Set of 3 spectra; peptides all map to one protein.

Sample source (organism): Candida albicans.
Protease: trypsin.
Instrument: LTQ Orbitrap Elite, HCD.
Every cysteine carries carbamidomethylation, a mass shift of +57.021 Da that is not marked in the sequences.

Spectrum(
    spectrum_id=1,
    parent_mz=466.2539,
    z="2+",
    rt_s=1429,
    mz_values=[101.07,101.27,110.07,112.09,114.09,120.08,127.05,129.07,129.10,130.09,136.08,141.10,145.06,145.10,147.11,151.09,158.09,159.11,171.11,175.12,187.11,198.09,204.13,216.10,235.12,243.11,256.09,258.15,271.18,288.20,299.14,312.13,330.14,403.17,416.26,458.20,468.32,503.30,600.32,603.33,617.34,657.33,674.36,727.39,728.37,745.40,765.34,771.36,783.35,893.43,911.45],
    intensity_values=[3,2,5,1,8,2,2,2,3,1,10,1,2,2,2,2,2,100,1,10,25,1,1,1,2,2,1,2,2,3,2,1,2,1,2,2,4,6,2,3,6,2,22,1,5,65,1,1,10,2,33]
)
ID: SVAGNSQLR (99%)
Fragment ions: imm. Q 101.07, imm. R-NH3 112.09, int AG 129.07, y1-NH3 158.09, a2 159.11, int VA 171.11, y1 175.12, b2 187.11, int SQ-H2O 198.09, int SQ 216.10, int AGN 243.11, b3 258.15, y2-NH3 271.18, y2 288.20, int NSQ-H2O 312.13, int NSQ 330.14, y3 416.26, y4 503.30, y5-NH3 600.32, y5 617.34, y6-NH3 657.33, y6 674.36, y7-H2O 727.39, y7-NH3 728.37, y7 745.40

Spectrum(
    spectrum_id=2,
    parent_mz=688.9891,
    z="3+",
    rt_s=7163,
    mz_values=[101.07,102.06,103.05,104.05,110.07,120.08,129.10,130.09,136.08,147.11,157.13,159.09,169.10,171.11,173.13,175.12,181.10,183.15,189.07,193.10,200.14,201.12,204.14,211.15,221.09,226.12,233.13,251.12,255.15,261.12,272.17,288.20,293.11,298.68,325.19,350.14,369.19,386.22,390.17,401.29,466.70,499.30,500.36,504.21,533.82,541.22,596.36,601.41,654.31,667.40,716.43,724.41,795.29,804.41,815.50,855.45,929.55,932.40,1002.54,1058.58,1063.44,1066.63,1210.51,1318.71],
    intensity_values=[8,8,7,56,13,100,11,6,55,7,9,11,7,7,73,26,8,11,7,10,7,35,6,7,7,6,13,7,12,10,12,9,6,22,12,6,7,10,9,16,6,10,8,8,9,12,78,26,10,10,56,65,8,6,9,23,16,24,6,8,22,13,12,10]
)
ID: MTGNHIYDMFMGAPLNPR (99%)
Fragment ions: imm. M 104.05, imm. H 110.07, imm. F 120.08, imm. Y 136.08, int AP 169.10, y1 175.12, int PL-CO 183.15, int MG 189.07, int PL 211.15, int GAP 226.12, y2-NH3 255.15, y2 272.17, y5++ 298.68, int PLN 325.19, y3-NH3 369.19, y3 386.22, b8++ 466.70, y4 499.30, b5 541.22, y5 596.36, b6 654.31, y6 667.40, y7 724.41, y8 855.45, b8 932.40, b9 1063.44, b10 1210.51

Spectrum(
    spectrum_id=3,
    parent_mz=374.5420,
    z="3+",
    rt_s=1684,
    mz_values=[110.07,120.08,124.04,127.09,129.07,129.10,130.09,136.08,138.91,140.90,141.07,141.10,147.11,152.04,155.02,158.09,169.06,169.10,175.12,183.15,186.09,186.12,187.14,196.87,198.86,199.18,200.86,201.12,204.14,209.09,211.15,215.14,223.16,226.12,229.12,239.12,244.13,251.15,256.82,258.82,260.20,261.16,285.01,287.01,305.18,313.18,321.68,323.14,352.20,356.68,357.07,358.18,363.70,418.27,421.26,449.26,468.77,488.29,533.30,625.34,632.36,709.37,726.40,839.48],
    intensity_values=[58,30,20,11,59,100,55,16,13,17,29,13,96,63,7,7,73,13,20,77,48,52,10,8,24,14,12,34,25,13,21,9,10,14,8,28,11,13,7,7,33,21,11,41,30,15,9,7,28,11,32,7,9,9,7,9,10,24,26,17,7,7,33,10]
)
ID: GQPLTHLNNK (99%)
Fragment ions: imm. H 110.07, y1-H2O 129.10, y1-NH3 130.09, y1 147.11, a2 158.09, b2-NH3 169.06, b2 186.09, y2-NH3 244.13, y2 261.16, y5++ 313.18, int LTH 352.20, y3-NH3 358.18, y6++ 363.70, int PLTH 449.26, y8++ 468.77, y4 488.29, y5 625.34, y6-NH3 709.37, y6 726.40, y7 839.48

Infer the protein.
Delta(24(24(1)))-sterol reductase (ERG4, A0A1D8PJ25).

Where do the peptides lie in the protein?
GQPLTHLNNK (121-130), MTGNHIYDMFMGAPLNPR (199-216), SVAGNSQLR (355-363).

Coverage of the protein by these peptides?
The peptides cover 37 of the 469 residues, i.e. 8%.